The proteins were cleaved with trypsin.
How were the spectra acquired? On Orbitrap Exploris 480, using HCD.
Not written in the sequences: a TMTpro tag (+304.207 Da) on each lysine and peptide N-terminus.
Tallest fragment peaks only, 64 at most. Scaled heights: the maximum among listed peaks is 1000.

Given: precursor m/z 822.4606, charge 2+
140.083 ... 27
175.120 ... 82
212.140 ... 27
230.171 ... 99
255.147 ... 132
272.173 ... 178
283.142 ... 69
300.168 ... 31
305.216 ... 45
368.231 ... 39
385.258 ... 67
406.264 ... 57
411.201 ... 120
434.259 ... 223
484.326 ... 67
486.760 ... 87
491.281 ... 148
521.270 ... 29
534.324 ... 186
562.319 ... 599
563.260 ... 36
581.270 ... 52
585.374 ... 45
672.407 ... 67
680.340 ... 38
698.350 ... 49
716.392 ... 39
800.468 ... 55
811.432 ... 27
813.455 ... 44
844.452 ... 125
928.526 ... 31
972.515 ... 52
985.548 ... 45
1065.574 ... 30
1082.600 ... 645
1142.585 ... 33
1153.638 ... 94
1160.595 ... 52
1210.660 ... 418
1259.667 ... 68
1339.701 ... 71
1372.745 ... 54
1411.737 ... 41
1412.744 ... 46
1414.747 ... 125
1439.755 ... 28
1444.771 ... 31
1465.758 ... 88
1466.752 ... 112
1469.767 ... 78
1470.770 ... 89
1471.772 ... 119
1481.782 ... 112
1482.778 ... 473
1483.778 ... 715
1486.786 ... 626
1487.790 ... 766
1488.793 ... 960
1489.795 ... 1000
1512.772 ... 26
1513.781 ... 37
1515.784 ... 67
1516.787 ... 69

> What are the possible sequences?
EGAPGQQSTVLPR, 0.99

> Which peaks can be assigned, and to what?
175.120 = y1 +R | 272.173 = y2 +P | 385.258 = y3 +L | 484.326 = y4 +V | 585.374 = y5 +T | 672.407 = y6 +S | 800.468 = y7 +Q | 928.526 = y8 +Q | 985.548 = y9 +G | 1082.600 = y10 +P | 1153.638 = y11 +A | 1210.660 = y12 +G | 434.259 = b1 +E | 491.281 = b2 +G | 562.319 = b3 +A | 716.392 = b5 +PG | 844.452 = b6 +Q | 972.515 = b7 +Q | 1160.595 = b9 +ST | 1259.667 = b10 +V | 1372.745 = b11 +L | 255.147 = y2-NH3 | 368.231 = y3-NH3 | 1065.574 = y10-NH3 | 1142.585 = b9-H2O | 406.264 = a1 | 534.324 = a3 | 813.455 = p-H2O^2 | 283.142 = PGQ internal | 411.201 = PGQQ internal | 305.216 = cleaved tag

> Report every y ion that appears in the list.
y1, y2, y3, y4, y5, y6, y7, y8, y9, y10, y11 and y12.

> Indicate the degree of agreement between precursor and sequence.
Computed m/z 822.4554, giving +6.3 ppm error.